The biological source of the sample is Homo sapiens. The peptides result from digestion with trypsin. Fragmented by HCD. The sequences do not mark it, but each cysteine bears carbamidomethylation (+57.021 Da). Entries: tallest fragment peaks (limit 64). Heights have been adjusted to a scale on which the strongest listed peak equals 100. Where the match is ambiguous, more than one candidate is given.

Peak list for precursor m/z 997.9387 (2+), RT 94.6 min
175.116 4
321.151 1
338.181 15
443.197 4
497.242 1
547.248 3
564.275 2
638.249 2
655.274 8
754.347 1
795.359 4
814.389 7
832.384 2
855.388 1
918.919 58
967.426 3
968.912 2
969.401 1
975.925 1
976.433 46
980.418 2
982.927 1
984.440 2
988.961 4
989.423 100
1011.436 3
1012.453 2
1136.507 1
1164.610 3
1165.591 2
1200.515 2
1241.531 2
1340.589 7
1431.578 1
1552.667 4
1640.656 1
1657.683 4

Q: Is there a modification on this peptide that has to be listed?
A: Yes, carbamylation on the N-terminus.

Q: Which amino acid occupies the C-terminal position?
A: Arginine [R].

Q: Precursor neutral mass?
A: 1993.863 Da = 2 × (m/z − 1.00728).

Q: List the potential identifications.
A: [Carbamyl]-DGARPDVTESESGSPEYR (prob. 99%)

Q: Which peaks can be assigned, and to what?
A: parent-NH3++ at 989.423, y17++ at 918.919, y2 at 338.181, b6 at 655.274, y12 at 1340.589, y1 at 175.116, y7 at 795.359, y14 at 1552.667, b16 at 1657.683, b4 at 443.197, y9 at 1011.436, b9-NH3 at 967.426, y4-NH3 at 547.248, b9 at 984.440, b11 at 1200.515, y11 at 1241.531, y4 at 564.275, b6-NH3 at 638.249, b14 at 1431.578, b16-NH3 at 1640.656, y2-NH3 at 321.151, b7 at 754.347, b8 at 855.388